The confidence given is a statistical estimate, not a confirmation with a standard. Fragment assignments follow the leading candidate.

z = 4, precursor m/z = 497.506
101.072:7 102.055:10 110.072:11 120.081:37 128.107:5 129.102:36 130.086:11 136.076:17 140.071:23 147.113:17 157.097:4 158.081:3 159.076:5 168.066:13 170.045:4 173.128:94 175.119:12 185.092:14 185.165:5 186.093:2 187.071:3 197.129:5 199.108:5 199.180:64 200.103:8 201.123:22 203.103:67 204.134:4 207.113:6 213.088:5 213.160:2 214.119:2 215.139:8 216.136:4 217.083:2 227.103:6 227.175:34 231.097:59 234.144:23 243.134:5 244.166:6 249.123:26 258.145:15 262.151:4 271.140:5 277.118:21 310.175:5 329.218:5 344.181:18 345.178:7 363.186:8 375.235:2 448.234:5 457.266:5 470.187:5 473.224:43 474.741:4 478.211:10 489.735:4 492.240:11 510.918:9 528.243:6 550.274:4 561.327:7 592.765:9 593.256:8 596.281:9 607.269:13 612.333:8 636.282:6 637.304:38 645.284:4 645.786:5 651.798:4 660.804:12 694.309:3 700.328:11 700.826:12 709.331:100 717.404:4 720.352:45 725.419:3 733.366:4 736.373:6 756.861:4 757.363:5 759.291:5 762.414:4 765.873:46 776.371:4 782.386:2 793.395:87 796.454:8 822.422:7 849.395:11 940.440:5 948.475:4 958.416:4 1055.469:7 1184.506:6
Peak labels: 147.113 -> y1 +K, 234.144 -> y2 +S, 363.186 -> y3 +E, 478.211 -> y4 +D, 948.475 -> y8, 474.741 -> y8^2+, 596.281 -> y10^2+ +QD, 660.804 -> y11^2+ +E, 709.331 -> y12^2+ +P, 473.224 -> y12^3+, 765.873 -> y13^2+ +L, 510.918 -> y13^3+, 822.422 -> y14^2+ +I, 231.097 -> b2 +TE, 344.181 -> b3 +L, 457.266 -> b4 +I, 129.102 -> y1-H2O, 130.086 -> y1-NH3, 216.136 -> y2-H2O, 345.178 -> y3-H2O, 651.798 -> y11-H2O^2+, 700.328 -> y12-H2O^2+, 756.861 -> y13-H2O^2+, 757.363 -> y13-NH3^2+, 213.088 -> b2-H2O, 203.103 -> a2, 470.187 -> PEQD internal, 101.072 -> immonium Q, 102.055 -> immonium E, 700.826 -> y12-H2O^2+ isotope
Possible identities:
#1 TELILPEQDRKADDESK | firm
Calculated mass: 1985.9906 Da
Protein: Protein AHNAK2 (AHNAK2, Q8IVF2)
Residues: 5770-5786
Stretches of unproven order: T1-E2, Q8-D9, R10-D13

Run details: The analysed material came from Homo sapiens. The sample: material: cell line; strain: SKOV3IP1. The digesting enzyme was trypsin. Method used for fragmentation: HCD.